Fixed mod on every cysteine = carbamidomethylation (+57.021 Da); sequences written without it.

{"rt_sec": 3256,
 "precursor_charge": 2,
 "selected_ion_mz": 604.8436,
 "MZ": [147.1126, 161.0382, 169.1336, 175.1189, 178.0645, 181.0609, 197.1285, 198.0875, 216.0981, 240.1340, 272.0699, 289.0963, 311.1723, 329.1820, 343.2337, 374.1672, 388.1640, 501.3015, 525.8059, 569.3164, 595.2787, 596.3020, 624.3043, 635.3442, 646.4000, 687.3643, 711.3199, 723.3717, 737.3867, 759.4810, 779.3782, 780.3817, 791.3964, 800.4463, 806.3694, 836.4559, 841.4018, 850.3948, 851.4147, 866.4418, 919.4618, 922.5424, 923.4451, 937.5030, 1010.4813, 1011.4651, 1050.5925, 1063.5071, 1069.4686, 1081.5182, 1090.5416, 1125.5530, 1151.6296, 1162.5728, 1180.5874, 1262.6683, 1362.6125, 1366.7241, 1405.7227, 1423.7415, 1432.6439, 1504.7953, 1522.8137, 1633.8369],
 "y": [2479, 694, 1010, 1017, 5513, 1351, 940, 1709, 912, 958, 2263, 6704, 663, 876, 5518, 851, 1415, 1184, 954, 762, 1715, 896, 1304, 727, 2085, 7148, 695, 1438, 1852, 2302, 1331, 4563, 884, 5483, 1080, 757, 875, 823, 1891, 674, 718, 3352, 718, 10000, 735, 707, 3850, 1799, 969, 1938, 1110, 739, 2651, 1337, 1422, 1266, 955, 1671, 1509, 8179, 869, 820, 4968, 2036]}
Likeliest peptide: ASGAYIFRPVK (0.99)
PTMs: none
Chemical formula: C57H89N15O14
Calculated mass: 1207.6713 Da
Precursor mass error: +1.1 ppm
Backbone bonds with an ion: 8 of 10
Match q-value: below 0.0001
From protein: Glycoside hydrolase family 38 central domain-containing protein (g.41821, A0A1B6ERN5)
Location: 382-392
Measured neutral mass: 1207.673 Da
Residues the ladder does not order: F7-R8, P9-V10
Ions assigned:
ion	m/z
y1	147.11
b3-H2O	198.09
b3	216.10
y3	343.23
y9(2+)	525.81
y10(2+)	569.32
y5	646.40
y6	759.48
b8	866.44
y7	922.54
y9	1050.59
Further peaks fit a co-eluting peptide: CQVGSQTLHIGESAPVK (3+), giving b2 289.10, b3 388.16, y5 501.30, y7 687.36, y8 800.45, y9 937.50, b9 1011.47, y11 1151.63, y13 1366.72, y14 1423.74, y15 1522.81

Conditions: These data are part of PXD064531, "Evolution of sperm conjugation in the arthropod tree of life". Conditions of this sample: organism: Cuerna striata; material: spermatostyles (pooled from several males); extract: SDS-PAGE gel slice, in-gel tryptic digest; fraction: gel slice 2. The protein sample was treated with trypsin for digestion. Acquired on Orbitrap Fusion Lumos.